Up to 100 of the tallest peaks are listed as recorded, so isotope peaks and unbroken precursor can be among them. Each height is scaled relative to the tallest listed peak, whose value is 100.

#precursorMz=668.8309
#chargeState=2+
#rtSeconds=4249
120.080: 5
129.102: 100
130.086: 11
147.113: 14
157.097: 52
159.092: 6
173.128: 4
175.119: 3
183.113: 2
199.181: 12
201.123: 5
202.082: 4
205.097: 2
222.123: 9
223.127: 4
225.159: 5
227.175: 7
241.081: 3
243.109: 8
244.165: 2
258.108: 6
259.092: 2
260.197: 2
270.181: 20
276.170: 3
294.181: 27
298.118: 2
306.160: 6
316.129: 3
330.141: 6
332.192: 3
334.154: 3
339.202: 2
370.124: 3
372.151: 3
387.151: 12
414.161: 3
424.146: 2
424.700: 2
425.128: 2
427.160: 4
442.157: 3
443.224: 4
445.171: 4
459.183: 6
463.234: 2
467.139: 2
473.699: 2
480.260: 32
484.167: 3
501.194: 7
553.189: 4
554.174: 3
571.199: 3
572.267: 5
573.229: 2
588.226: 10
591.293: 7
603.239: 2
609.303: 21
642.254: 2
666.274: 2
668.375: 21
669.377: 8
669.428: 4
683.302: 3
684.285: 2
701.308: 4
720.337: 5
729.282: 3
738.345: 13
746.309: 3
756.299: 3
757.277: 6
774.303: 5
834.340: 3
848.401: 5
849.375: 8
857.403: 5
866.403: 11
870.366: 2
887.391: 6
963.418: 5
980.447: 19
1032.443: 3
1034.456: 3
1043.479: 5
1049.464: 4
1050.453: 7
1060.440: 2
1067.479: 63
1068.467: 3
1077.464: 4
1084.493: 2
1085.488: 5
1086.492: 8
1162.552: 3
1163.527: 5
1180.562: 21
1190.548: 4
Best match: [Carbamyl]-ILSNQEEWFK (0.99)
Mods: carbamylation on the N-terminus | Molecular formula: C61H89N15O19 | Monoisotopic mass: 1335.6459 Da | Intensity explained: 75% | Bonds covered: 9 of 9 | Protein match: GRB2-related adapter protein 2 (GRAP2, O75791) | Protein's organism: Homo sapiens | Measured neutral mass: 1335.647 Da
Peak assignments: 129.10: a1, 1067.48: y8, 157.10: b1, 480.26: y3, 294.18: y2, 609.30: y4, 1180.56: y9, 270.18: b2, 980.45: y7, 147.11: y1, 738.35: y5, 387.15: QEE internal, 866.40: y6, 130.09: y1-NH3, 243.11: NQ internal, 849.38: y6-NH3, 1050.45: y8-NH3, 591.29: y4-H2O, 501.19: NQEE internal, 459.18: SNQE internal, 306.16: WF-CO internal, 159.09: immonium W, 258.11: QE internal, 330.14: SNQ internal, 1163.53: y9-NH3, 201.12: LS internal, 120.08: immonium F, 720.34: y5-H2O, 963.42: y7-NH3, 857.40: b7, 1043.48: b8, 848.40: y6-H2O, 1190.55: b9, 443.22: LSNQ internal, 445.17: EEW internal, 173.13: LS-CO internal, 427.16: EEW-H2O internal, 1049.46: y8-H2O, 202.08: SN internal, 316.13: EW internal, 1162.55: y9-H2O, 372.15: NQE internal, 241.08: EE-H2O internal, 334.15: WF internal, 276.17: y2-H2O, 259.09: EE internal, 339.20: b3-H2O, 183.11: LS-H2O internal, 463.23: y3-NH3, 573.23: QEEW internal, 424.70: y6-H2O++, 298.12: EW-H2O internal

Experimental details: Biological source: Homo sapiens. Sample details: clinical group: histologically normal; time: adult; material: CD4+ T cells; extract: basic reversed-phase peptide fractionation; method: basic reversed-phase fractionation, LTQ Orbitrap Elite; fraction: 21. Digestion protease: trypsin. Precursor fragmentation: HCD.